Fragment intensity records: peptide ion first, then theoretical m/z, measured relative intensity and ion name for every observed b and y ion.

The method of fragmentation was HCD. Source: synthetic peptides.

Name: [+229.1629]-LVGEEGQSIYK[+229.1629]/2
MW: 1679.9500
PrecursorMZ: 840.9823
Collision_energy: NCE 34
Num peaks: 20
343.254 100 b_1
376.276 54 y_1
442.323 64 b_2
499.344 15 b_3
539.339 60 y_2
628.387 34 b_4
652.423 17 y_3
739.455 32 y_4
757.429 36 b_5
814.451 11 b_6
867.514 8 y_5
924.535 34 y_6
942.509 20 b_7
1029.541 26 b_8
1053.578 27 y_7
1142.625 22 b_9
1182.620 8 y_8
1239.642 49 y_9
1305.689 19 b_10
1338.710 42 y_10

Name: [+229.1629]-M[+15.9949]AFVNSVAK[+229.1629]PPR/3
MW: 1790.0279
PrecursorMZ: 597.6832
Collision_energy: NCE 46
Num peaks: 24
175.119 63 y_1
272.172 17 y_2
363.745 6 y_4++
369.224 100 y_3
377.206 18 b_1
399.263 8 y_5++
448.243 28 b_2
448.798 11 y_6++
492.314 9 y_7++
549.335 12 y_8++
595.311 23 b_3
598.869 10 y_9++
672.404 10 y_10++
694.380 8 b_4
707.922 13 y_11++
726.482 16 y_4
797.519 43 y_5
808.422 4 b_5
895.455 1 b_6
896.588 15 y_6
983.620 21 y_7
1097.663 32 y_8
1196.731 13 y_9
1343.800 5 y_10

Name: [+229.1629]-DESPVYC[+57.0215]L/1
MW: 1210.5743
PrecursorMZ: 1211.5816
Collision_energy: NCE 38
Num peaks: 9
292.133 18 y_2
345.197 95 b_1
455.196 3 y_3
474.240 99 b_2
561.272 100 b_3
658.325 28 b_4
757.393 50 b_5
920.456 14 b_6
1080.487 4 b_7

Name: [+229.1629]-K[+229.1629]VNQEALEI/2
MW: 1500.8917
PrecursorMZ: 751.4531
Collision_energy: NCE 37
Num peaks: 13
132.102 1 y_1
261.145 2 y_2
464.803 15 b_4++
529.324 100 b_5++
564.843 99 b_6++
587.428 7 b_1
621.385 30 b_7++
685.906 19 b_8++
800.539 3 b_3
928.598 3 b_4
1057.641 6 b_5
1128.678 5 b_6
1241.762 1 b_7